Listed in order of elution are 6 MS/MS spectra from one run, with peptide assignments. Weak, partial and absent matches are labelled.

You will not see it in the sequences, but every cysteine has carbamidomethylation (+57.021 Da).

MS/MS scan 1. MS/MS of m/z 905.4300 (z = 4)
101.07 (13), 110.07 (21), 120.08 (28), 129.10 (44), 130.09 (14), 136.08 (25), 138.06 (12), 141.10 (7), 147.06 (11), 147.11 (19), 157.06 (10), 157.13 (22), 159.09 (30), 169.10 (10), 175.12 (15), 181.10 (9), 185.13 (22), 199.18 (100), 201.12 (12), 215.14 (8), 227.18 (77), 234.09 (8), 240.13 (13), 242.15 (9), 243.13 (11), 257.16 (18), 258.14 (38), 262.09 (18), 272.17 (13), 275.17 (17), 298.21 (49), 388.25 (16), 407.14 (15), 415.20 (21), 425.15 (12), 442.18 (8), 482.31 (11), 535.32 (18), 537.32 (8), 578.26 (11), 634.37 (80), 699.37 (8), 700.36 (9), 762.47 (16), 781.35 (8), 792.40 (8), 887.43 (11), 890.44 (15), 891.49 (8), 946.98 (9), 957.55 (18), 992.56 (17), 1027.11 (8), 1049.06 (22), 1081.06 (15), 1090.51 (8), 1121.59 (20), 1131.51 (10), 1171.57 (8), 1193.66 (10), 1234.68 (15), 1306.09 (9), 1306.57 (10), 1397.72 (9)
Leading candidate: ILALESADGHGGCSAGNDIGPYGERDDQQVFIQK via the M+1 peak - fairly confident
Assignments:
- imm. Q, 101.07
- imm. H, 110.07
- imm. F, 120.08
- y1-18, 129.10
- y1-17, 130.09
- imm. Y, 136.08
- y1, 147.11
- int. LA-28, 157.13
- int. LA, 185.13
- a2, 199.18
- int. LE-28, 215.14
- b2, 227.18
- int. IQ, 242.15
- int. LE, 243.13
- y2-18, 257.16
- y2-17, 258.14
- y2, 275.17
- b3, 298.21
- y3, 388.25
- y4, 535.32
- y15^2+, 890.44
- y16^2+, 946.98
- y24^2+, 1306.09

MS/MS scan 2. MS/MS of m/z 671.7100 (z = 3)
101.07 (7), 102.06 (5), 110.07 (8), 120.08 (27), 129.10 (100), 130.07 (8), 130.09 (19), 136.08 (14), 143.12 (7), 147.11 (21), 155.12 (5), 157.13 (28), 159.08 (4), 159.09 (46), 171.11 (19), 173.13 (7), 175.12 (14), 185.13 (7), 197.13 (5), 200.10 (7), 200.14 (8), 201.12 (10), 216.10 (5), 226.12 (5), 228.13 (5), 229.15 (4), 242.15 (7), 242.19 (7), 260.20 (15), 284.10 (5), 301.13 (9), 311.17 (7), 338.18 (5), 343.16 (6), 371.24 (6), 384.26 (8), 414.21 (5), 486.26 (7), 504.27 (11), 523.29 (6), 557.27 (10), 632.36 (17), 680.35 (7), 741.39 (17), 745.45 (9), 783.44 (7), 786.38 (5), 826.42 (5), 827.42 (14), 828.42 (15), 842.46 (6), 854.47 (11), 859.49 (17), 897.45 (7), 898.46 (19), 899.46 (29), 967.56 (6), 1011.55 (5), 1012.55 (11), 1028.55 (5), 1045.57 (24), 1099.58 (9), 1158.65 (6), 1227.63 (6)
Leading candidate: ALKAQNDLIWNIKDELK via the M+1 peak - fairly confident
Assignments:
- imm. Q, 101.07
- imm. E, 102.06
- y1-18, 129.10
- y1-17, 130.09
- y1, 147.11
- a2, 157.13
- imm. W, 159.09
- b2, 185.13
- y2-18, 242.19
- y2, 260.20
- int. NDL, 343.16
- b4, 384.26
- y4-18, 486.26
- y4, 504.27
- y8^2+, 523.29
- y5, 632.36
- b7, 741.39
- y6, 745.45
- y7-17, 842.46
- b8, 854.47
- y7, 859.49
- b9, 967.56
- y8-17, 1028.55
- y8, 1045.57
- y9, 1158.65

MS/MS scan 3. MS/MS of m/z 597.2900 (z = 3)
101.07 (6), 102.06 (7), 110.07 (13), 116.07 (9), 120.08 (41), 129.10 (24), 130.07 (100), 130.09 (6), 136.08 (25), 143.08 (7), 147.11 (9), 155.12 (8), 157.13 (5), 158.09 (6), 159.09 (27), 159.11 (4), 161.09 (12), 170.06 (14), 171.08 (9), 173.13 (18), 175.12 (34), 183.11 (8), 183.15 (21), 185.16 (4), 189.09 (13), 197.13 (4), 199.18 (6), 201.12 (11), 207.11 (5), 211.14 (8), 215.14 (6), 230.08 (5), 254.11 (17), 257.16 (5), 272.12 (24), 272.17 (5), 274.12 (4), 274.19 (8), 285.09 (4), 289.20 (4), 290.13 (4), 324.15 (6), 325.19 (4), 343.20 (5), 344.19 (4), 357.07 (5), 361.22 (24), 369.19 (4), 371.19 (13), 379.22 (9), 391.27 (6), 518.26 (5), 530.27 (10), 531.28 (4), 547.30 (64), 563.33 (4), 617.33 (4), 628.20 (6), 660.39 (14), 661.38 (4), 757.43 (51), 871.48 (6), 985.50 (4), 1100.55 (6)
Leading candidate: TSTVWDN[+0.9840]NNPIWSVR - tentative; alternatively TSTVWDNN[+0.9840]NPIWSVR - tentative
The site of the modification is ambiguous.
Assignments under the best match:
- y1-17, 158.09
- imm. W, 159.09
- a2, 161.09
- b2-18, 171.08
- int. TV-28, 173.13
- y1, 175.12
- int. TV-18, 183.11
- int. PI-28, 183.15
- b2, 189.09
- int. TV, 201.12
- int. PI, 211.14
- int. N[+0.9840]N, 230.08
- y2-17, 257.16
- b3-18, 272.12
- int. WS, 274.12
- y2, 274.19
- b3, 290.13
- int. NPI, 325.19
- y3-17, 344.19
- y3, 361.22
- b4-18, 371.19
- y6^2+, 379.22
- y4-17, 530.27
- y4, 547.30
- y5, 660.39
- y6, 757.43
- y7, 871.48
- y9, 1100.55

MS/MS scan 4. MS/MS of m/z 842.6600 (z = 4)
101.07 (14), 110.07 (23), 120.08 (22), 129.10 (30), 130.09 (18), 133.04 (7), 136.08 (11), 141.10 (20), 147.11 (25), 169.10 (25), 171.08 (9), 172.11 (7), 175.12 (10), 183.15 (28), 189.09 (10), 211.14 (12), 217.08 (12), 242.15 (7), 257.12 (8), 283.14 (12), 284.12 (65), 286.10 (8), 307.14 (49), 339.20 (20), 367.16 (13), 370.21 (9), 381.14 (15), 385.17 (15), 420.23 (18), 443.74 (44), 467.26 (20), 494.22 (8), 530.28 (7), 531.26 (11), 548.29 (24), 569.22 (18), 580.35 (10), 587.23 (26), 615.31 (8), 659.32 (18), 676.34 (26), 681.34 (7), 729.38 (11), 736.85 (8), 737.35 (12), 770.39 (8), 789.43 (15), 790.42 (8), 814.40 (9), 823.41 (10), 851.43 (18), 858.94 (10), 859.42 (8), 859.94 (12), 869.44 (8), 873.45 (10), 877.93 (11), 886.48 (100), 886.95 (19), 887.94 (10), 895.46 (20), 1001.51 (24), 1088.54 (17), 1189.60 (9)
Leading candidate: [+42.0106]-M[+15.9949]AQDLKDIIEHLNTSGAPADTSDPLQQICK - fairly confident
Assignments:
- imm. Q, 101.07
- imm. H, 110.07
- y1-18, 129.10
- y1-17, 130.09
- imm. C(cam), 133.04
- y1, 147.11
- int. PAD, 284.12
- y2, 307.14
- int. PLQ, 339.20
- int. LQQ, 370.21
- int. PADT, 385.17
- y3, 420.23
- y7^2+, 443.74
- int. PLQQ, 467.26
- y4-18, 530.28
- y4-17, 531.26
- y4, 548.29
- int. PLQQI, 580.35
- int. PADTSD, 587.23
- y5-17, 659.32
- y5, 676.34
- y13^2+, 736.85
- y13^2+ 13C, 737.35
- y6, 789.43
- y7, 886.48
- y8, 1001.51
- y9, 1088.54
- y10, 1189.60

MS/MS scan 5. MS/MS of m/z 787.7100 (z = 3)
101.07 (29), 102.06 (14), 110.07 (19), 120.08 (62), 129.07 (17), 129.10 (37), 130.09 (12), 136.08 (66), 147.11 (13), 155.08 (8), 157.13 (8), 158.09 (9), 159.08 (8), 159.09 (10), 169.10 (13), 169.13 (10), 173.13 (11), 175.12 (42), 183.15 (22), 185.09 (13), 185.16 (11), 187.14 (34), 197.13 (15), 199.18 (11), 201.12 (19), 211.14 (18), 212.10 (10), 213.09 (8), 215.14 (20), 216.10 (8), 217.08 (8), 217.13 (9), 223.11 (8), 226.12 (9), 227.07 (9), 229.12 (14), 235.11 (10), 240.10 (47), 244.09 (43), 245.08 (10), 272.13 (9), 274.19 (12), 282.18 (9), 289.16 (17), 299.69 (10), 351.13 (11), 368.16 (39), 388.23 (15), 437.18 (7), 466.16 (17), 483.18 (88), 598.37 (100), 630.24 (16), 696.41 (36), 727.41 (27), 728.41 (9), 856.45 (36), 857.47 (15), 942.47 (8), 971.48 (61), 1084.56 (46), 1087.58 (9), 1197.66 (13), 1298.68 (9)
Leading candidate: [-17.0265]-QQQDFSASSTTILDEEPIVNR - confident
Assignments:
- imm. Q, 101.07
- imm. E, 102.06
- imm. F, 120.08
- y1-17, 158.09
- int. SA, 159.08
- y1, 175.12
- int. PI-28, 183.15
- int. TI-28, 187.14
- int. TI-18, 197.13
- int. LD-28, 201.12
- int. PI, 211.14
- a2, 212.10
- int. TI, 215.14
- int. QD-28, 216.10
- int. DE-28, 217.08
- int. DE-18, 227.07
- int. LD, 229.12
- int. FS, 235.11
- b2, 240.10
- int. QD, 244.09
- int. DE, 245.08
- y2-17, 272.13
- y2, 289.16
- y5^2+, 299.69
- b3-17, 351.13
- b3, 368.16
- y3, 388.23
- b4-17, 466.16
- b4, 483.18
- y5, 598.37
- y6, 727.41
- y7, 856.45
- y8, 971.48
- y9, 1084.56
- y10, 1197.66
- y11, 1298.68

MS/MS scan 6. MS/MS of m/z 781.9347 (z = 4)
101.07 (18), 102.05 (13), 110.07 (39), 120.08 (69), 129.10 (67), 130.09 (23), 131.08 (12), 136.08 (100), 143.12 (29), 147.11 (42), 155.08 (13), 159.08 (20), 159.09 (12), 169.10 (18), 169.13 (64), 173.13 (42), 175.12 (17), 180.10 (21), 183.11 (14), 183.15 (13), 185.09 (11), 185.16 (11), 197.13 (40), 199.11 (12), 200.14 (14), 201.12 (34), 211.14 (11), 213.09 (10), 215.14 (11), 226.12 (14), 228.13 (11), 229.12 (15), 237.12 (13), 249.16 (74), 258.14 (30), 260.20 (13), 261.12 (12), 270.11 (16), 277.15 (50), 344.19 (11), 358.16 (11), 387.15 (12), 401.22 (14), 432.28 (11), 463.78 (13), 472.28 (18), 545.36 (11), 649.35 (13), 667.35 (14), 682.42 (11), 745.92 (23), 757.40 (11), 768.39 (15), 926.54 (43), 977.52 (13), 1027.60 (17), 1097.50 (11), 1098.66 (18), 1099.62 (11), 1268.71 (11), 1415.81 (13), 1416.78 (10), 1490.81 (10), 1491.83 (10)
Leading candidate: IYIDKKYETVIM[+15.9949]PVFGIATPFHIATIK - fairly confident
Assignments:
- imm. E, 102.05
- imm. H, 110.07
- imm. F, 120.08
- y1-18, 129.10
- y1-17, 130.09
- imm. Y, 136.08
- y1, 147.11
- a2, 249.16
- y2, 260.20
- b2, 277.15
- int. PVF, 344.19
- int. PVFG, 401.22
- y4, 432.28
- y8^2+, 463.78
- y5, 545.36
- int. PFHIAT, 667.35
- y6, 682.42
- b12^2+, 757.40
- y8, 926.54
- y9, 1027.60
- y13, 1415.81

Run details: Taxon: Homo sapiens. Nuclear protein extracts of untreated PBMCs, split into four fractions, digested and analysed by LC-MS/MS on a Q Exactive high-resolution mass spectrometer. Enzyme used for proteolysis: trypsin. Ion dissociation was performed by HCD.